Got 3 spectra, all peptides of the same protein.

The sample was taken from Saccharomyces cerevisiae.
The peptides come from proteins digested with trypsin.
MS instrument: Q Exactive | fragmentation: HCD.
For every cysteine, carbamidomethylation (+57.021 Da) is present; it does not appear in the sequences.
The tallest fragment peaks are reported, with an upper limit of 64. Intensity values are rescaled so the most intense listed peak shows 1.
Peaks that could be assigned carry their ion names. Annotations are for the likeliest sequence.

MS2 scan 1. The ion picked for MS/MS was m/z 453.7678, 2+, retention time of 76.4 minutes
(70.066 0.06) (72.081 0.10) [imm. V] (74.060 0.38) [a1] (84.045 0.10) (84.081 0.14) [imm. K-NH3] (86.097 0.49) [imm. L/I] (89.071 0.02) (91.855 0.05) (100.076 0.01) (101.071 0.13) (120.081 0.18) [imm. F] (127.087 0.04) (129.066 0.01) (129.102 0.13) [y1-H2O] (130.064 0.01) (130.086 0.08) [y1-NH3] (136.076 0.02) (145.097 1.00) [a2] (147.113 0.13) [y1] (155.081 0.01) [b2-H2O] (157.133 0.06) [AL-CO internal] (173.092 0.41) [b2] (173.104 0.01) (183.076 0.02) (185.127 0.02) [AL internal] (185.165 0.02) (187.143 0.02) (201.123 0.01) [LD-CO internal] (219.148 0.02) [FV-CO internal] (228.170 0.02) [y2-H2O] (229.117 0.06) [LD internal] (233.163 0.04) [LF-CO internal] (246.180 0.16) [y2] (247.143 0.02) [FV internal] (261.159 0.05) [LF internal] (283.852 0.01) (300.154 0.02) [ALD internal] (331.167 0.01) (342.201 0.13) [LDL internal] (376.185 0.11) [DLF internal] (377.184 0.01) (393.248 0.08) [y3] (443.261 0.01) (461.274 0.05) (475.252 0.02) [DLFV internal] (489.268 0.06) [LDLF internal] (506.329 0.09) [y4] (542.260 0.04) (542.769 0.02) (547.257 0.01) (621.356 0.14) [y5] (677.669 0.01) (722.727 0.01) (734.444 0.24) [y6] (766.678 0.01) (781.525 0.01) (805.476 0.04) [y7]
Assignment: TALDLFVK
Confidence in the match: 99%
Not ruled out: none found

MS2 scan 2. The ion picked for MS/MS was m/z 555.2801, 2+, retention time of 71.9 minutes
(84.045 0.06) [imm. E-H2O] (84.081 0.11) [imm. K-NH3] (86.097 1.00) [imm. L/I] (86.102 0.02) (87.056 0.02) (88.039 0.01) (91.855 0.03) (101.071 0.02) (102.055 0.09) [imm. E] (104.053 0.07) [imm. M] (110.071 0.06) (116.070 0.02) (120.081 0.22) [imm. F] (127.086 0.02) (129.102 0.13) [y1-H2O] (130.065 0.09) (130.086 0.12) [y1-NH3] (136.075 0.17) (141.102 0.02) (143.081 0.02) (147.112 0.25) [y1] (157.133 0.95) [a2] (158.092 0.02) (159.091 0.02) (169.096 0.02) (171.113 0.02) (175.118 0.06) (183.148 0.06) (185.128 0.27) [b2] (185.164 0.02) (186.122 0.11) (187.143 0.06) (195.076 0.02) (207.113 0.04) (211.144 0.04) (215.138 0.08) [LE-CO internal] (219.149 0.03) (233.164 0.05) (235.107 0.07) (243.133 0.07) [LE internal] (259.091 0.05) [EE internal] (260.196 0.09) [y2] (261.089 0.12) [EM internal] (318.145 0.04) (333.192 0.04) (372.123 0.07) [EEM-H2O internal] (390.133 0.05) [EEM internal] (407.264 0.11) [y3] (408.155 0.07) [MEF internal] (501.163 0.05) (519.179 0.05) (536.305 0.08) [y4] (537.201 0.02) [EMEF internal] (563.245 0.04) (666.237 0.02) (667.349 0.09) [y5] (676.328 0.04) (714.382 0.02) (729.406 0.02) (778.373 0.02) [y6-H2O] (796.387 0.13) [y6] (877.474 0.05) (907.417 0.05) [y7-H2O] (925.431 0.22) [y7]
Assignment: ALEEMEFIK
Confidence in the match: 99%
Not ruled out: none found

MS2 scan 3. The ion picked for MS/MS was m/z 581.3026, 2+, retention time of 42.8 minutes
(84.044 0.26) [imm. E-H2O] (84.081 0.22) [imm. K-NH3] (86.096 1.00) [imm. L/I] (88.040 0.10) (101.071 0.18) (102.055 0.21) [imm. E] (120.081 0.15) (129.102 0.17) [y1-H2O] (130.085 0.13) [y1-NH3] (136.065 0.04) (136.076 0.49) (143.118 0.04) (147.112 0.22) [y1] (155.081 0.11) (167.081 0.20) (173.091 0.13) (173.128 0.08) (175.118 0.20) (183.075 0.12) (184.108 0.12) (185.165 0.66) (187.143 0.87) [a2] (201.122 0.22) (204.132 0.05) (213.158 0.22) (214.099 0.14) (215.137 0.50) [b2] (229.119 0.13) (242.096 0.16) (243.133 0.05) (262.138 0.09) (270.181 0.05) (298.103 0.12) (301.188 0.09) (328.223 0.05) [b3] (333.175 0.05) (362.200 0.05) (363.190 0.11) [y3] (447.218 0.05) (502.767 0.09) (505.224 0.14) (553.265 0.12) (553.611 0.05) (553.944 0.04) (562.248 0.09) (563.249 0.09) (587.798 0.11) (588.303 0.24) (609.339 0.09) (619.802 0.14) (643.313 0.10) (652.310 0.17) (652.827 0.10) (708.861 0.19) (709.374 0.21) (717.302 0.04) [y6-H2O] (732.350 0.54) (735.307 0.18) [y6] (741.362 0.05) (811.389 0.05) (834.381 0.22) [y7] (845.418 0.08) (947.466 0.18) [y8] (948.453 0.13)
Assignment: TLLVEENSEK
Confidence in the match: 99%
Not ruled out: none found

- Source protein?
  RNA polymerase-associated protein CTR9 (CTR9, P89105).

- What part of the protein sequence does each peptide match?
  TLLVEENSEK (47-56), ALEEMEFIK (488-496), TALDLFVK (800-807).

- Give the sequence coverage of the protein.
  27 of 1077 amino acid residues (3%).